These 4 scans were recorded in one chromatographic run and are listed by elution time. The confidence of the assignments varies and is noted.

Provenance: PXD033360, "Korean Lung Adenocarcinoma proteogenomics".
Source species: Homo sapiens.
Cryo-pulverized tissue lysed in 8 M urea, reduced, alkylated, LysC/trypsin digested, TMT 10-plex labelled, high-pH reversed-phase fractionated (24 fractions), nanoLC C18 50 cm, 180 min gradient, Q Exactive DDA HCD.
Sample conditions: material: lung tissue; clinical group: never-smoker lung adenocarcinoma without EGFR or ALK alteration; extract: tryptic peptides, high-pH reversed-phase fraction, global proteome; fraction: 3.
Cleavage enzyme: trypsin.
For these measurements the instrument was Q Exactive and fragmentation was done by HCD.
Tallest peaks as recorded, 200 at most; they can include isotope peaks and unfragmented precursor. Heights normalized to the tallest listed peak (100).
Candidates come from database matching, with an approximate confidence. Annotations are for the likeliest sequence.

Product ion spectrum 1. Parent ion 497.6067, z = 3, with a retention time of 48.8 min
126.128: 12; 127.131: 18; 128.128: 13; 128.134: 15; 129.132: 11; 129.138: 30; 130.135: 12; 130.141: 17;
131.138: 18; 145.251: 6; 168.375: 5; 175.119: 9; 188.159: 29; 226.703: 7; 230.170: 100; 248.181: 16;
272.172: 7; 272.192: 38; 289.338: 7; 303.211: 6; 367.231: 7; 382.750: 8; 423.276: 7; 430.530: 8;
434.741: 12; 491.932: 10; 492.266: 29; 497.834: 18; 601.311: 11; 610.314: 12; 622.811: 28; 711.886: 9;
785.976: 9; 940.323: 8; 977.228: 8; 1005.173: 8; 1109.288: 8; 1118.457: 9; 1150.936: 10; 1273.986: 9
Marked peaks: none
Possible identities: no reliable match

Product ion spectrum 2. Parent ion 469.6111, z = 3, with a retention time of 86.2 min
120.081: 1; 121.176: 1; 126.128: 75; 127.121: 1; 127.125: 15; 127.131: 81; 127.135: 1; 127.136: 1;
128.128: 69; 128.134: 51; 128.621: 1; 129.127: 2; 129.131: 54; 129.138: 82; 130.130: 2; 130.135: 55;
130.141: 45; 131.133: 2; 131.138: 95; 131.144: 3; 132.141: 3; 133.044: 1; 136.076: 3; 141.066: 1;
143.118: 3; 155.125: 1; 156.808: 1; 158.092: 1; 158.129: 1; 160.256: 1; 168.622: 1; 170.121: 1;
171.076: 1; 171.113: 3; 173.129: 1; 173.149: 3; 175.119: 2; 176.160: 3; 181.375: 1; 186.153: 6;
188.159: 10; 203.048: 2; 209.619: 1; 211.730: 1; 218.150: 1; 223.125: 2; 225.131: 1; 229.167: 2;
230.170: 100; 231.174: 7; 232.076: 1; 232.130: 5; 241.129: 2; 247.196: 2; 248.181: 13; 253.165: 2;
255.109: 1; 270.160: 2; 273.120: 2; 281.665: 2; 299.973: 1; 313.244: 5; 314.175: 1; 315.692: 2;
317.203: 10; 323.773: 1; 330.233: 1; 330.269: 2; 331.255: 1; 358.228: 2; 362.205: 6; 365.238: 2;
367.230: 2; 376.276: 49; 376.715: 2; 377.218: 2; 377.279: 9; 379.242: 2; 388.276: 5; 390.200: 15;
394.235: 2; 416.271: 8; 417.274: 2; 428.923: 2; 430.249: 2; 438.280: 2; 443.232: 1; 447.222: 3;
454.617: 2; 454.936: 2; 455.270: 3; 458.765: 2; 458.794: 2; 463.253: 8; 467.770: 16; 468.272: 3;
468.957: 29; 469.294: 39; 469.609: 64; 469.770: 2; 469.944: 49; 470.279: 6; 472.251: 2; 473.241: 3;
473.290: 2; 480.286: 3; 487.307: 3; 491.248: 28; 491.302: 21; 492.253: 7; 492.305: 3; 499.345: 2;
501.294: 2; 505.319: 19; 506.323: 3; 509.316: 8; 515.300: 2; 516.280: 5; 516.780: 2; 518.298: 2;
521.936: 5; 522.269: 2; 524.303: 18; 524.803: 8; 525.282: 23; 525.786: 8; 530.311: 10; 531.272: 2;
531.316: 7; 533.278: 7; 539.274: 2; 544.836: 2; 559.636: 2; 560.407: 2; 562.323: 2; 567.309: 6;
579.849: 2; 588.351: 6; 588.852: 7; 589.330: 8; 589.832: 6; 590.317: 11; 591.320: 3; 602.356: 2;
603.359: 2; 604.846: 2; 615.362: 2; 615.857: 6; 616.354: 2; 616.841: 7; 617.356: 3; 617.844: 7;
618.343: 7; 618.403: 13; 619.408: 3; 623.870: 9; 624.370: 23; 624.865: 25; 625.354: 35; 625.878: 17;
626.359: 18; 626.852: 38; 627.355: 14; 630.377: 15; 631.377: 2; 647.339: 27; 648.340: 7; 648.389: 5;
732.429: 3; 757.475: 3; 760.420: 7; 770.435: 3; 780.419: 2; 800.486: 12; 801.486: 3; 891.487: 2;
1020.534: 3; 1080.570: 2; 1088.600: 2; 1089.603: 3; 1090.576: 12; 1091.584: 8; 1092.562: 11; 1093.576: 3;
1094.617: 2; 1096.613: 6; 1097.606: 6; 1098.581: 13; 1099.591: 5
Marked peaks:
- 126.128: tag reporter
- 127.121: tag reporter
- 127.125: tag reporter
- 127.131: tag reporter
- 127.135: tag reporter
- 127.136: tag reporter
- 128.128: tag reporter
- 128.134: tag reporter
- 129.127: tag reporter
- 129.131: tag reporter
- 129.138: tag reporter
- 130.130: tag reporter
- 130.135: tag reporter
- 130.141: tag reporter
- 131.133: tag reporter
- 131.138: tag reporter
- 131.144: tag reporter
- 132.141: tag reporter iso1
- 133.044: immonium C(cam)
- 230.170: tag ion
- 231.174: tag ion iso1
- 315.692: y(3)-NH3 2+
- 362.205: a(1)
- 376.276: y(1)
- 377.279: y(1) iso1
- 390.200: b(1)
- 458.765: b(6) 2+
- 458.794: y(6) 2+
- 463.253: a(2)
- 469.609: prec 3+
- 469.944: prec 3+ iso1
- 470.279: prec 3+ iso2
- 473.241: b(2)-H2O
- 473.290: y(2)-H2O
- 491.248: b(2)
- 491.302: y(2)
- 492.253: b(2) iso1
- 492.305: y(2) iso1
- 509.316: y(7) 2+
- 516.280: b(7) 2+
- 516.780: b(7) 2+ iso1
- 562.323: a(3)
- 590.317: b(3)
- 591.320: b(3) iso1
- 630.377: y(3)-NH3
- 631.377: y(3)-NH3 iso1
- 647.339: b(4)
- 648.340: b(4) iso1
- 732.429: a(5)
- 760.420: b(5)
- 800.486: y(5)-NH3
- 801.486: y(5)-NH3 iso1
Possible identities:
1. (+229.16)-C(+57.02)TVGLRDK(+229.16) - 95%
Modifications: a TMT 6/10/11-plex tag on the N-terminus, carbamidomethylation on C1 and a TMT 6/10/11-plex tag on K8
Calculated monoisotopic mass: 1405.8117 Da
Explained intensity: 60%
Protein: 2-oxoisovalerate dehydrogenase subunit beta, mitochondrial (BCKDHB, P21953)
Organism: Homo sapiens
Residues the ladder does not order: none

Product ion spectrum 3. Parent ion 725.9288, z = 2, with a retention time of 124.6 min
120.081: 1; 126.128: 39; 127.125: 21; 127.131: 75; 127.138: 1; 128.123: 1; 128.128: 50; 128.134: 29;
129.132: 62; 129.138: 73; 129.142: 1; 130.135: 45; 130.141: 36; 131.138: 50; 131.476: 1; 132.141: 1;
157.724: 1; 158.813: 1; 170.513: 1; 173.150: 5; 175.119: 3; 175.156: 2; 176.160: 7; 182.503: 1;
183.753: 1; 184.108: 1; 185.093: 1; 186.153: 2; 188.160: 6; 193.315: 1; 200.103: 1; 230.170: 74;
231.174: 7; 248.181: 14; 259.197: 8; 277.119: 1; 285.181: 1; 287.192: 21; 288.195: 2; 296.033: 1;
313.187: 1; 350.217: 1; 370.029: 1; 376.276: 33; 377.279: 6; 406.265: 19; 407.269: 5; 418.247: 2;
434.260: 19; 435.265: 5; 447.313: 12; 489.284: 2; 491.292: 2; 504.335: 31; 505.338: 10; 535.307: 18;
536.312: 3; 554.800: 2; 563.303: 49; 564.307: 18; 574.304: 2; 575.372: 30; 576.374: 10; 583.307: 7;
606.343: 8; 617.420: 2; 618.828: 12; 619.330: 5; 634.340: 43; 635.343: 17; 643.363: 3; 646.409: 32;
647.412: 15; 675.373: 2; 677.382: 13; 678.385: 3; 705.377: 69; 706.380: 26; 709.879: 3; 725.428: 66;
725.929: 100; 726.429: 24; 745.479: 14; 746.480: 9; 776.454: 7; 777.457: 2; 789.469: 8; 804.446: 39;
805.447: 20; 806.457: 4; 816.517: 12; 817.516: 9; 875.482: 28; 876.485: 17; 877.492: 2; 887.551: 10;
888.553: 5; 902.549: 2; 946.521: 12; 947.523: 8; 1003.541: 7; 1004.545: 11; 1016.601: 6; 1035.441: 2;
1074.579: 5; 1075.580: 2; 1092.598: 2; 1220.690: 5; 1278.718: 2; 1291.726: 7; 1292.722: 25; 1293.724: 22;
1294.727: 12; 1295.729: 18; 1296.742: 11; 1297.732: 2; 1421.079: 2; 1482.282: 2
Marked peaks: none
Possible identities: unknown

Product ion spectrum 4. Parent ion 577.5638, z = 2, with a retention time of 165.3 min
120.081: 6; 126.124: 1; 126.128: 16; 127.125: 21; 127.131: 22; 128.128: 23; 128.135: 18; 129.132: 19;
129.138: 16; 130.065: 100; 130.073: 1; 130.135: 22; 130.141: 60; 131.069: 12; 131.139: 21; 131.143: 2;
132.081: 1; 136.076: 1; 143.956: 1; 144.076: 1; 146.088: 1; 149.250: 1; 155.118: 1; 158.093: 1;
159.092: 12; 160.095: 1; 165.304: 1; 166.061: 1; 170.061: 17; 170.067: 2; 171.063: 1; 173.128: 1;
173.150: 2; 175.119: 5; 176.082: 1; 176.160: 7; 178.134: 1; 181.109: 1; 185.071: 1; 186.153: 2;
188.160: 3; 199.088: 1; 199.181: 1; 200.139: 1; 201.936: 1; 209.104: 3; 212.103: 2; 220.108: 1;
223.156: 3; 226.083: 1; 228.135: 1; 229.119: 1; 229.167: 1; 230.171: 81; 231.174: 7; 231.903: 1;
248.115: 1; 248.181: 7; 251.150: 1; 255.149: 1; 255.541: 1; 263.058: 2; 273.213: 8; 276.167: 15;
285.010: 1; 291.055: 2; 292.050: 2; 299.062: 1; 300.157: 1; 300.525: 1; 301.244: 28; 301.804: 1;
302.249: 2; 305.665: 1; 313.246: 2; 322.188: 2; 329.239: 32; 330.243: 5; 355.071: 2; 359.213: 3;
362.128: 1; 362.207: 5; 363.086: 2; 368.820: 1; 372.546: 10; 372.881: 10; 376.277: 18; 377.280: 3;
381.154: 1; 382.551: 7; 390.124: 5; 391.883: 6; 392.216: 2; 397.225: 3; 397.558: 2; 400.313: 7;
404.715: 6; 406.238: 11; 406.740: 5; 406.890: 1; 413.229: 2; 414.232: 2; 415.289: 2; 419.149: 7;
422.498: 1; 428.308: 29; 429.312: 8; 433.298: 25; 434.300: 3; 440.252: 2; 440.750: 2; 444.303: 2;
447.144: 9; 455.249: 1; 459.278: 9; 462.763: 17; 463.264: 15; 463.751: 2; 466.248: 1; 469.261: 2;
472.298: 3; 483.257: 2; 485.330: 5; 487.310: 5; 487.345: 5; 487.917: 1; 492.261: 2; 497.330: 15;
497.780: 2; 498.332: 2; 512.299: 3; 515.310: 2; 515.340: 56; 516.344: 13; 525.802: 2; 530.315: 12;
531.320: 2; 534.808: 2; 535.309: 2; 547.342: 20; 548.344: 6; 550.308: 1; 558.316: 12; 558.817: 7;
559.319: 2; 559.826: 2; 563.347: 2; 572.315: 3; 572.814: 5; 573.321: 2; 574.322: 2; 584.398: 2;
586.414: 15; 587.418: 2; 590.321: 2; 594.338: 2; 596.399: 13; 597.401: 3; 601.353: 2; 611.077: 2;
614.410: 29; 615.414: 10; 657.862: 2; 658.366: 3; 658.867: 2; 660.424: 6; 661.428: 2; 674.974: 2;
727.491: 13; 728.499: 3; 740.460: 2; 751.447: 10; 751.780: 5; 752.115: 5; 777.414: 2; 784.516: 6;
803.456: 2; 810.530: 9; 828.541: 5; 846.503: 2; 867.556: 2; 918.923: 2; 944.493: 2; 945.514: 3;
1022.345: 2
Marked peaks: none
Possible identities: unassigned